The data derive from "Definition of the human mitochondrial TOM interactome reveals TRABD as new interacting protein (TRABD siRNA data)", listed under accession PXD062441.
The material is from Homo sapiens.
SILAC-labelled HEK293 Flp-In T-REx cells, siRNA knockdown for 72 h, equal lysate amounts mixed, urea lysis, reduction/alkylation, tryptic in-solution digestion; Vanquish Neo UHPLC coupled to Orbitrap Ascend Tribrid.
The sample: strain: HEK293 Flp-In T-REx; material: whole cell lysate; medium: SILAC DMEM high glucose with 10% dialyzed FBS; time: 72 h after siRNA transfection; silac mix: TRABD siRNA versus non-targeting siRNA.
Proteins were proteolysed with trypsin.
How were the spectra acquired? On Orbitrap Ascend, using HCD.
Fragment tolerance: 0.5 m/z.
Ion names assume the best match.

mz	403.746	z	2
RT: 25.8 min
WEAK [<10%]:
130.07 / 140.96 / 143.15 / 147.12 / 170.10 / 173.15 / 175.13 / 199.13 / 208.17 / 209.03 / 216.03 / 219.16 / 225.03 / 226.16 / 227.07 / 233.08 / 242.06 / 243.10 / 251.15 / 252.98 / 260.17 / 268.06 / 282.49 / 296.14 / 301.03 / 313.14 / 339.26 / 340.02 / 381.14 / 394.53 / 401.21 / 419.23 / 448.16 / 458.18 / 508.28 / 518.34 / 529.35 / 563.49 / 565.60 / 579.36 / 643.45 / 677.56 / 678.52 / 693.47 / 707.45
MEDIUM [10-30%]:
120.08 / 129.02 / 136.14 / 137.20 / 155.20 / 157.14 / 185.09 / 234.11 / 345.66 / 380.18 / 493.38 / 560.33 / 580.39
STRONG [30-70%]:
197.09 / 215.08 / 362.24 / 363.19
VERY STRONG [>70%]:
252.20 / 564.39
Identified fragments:
* 155.20 = y1 +K(+8)
* 252.20 = y2 +P
* 380.18 = y3 +Q
* 493.38 = y4 +L
* 564.39 = y5 +A
* 677.56 = y6 +L
* 339.26 = y6++
* 243.10 = b2 +EL
* 137.20 = y1-H2O
* 234.11 = y2-H2O
* 362.24 = y3-H2O
* 363.19 = y3-NH3
* 296.14 = b3-H2O
* 215.08 = a2
* 381.14 = y3 isotope
Ranking: {"ELALQPK(+8)": "99%"}
Mods: a heavy SILAC label on K7
Formula: C30[13C]6H63N7[15N]2O11
Theoretical neutral mass: 805.4789 Da
Explained intensity: 53%
Bonds covered: 6 of 6
Protein match: Glycine--tRNA ligase (GARS1, P41250)
Location: 109-115
Residues whose order the peaks leave open: none